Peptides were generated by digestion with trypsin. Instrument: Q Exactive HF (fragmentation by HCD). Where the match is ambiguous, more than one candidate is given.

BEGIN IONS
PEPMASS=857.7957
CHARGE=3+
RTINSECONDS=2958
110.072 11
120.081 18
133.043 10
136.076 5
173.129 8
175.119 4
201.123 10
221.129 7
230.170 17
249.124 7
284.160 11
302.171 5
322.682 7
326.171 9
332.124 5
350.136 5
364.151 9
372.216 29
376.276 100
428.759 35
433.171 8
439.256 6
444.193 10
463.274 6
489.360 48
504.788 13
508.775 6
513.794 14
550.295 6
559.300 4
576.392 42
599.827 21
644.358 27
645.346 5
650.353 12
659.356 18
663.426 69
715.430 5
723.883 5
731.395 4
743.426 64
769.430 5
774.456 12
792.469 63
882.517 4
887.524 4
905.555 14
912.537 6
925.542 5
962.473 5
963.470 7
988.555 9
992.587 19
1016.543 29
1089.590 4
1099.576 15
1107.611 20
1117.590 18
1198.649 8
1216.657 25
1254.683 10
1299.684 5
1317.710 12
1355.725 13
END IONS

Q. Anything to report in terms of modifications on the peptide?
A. Yes. To report: a TMT 6/10/11-plex tag on the N-terminus, carbamidomethylation on C7 and a TMT 6/10/11-plex tag on K19.

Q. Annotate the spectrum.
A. immonium F 120.081, immonium C(cam) 133.043, int. TV-CO 173.129, int. TV 201.123, int. TF-CO 221.129, whole tag 230.170, int. TF 249.124, int. TVT-H2O 284.160, int. TVT 302.171, int. FDS-H2O 332.124, int. FDS 350.136, int. TFD 364.151, y1 376.276, y2 489.360, y3 576.392, b4 644.358, y4 663.426, a5 715.430, b5 743.426, y5-H2O 774.456, y5 792.469, y6 905.555, y7 992.587, b7 1016.543, a8 1089.590, b8-H2O 1099.576, y8 1107.611, b8 1117.590, b9-H2O 1198.649, b9 1216.657, y9 1254.683, b10-H2O 1299.684, b10 1317.710, y10 1355.725

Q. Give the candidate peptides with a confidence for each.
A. (tmt)-GQTQVLC(cam)TVTFDSLESSIK(tmt) - 0.99

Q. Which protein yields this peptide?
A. Polyribonucleotide nucleotidyltransferase 1, mitochondrial (Pnpt1, G3V6G7), residues 389 to 407.

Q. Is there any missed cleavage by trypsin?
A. No missed cleavages.

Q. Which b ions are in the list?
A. b4, b5, b7, b8, b9 and b10.

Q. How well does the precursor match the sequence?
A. The calculated value is m/z 857.7962, and the resulting error is -0.6 ppm.